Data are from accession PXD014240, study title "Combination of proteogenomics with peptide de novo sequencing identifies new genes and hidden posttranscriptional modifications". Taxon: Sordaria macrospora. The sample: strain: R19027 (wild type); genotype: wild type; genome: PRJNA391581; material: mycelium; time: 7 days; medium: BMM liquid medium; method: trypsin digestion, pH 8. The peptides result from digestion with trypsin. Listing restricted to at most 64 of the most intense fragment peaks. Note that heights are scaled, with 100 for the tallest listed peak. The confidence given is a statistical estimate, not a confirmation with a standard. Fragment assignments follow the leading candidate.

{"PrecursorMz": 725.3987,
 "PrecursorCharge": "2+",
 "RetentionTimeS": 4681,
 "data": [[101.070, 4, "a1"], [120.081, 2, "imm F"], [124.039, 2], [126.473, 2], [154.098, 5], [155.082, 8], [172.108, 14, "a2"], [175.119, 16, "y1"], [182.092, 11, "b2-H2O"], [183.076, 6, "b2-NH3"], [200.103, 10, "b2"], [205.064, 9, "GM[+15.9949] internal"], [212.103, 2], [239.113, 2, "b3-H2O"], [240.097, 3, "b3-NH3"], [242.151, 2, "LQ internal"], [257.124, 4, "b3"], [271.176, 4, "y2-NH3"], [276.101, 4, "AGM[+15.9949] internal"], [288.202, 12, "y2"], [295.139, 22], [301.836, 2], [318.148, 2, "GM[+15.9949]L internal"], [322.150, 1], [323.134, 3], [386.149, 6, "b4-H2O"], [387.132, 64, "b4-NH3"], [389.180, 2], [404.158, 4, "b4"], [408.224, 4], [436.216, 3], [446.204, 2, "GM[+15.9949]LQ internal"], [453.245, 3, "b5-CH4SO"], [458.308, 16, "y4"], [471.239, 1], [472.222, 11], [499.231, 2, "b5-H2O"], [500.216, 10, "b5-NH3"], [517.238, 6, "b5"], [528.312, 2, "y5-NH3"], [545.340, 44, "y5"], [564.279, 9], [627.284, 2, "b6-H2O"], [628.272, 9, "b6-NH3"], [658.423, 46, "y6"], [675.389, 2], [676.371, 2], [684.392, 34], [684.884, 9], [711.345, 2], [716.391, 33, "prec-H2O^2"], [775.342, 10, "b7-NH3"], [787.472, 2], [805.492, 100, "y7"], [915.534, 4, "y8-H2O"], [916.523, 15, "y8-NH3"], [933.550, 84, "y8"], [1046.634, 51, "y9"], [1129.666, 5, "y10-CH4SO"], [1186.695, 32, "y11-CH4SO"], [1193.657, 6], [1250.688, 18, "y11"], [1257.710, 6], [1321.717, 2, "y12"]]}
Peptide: QAGM[+15.9949]LQFLSGILR
Confidence: firm
Modified residues: oxidation on M4 | Molecular formula: C64H108N18O18S | Calculated mass: 1448.7810 Da | Mass error: +1.3 ppm | Intensity explained: 83% | Cleavages seen: 11 of 12 | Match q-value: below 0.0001 | Protein match: Coatomer subunit gamma (SMACR_05435, A0A8S8ZPL8) | Location: 411-423 | Stretches of unproven order: G10-I11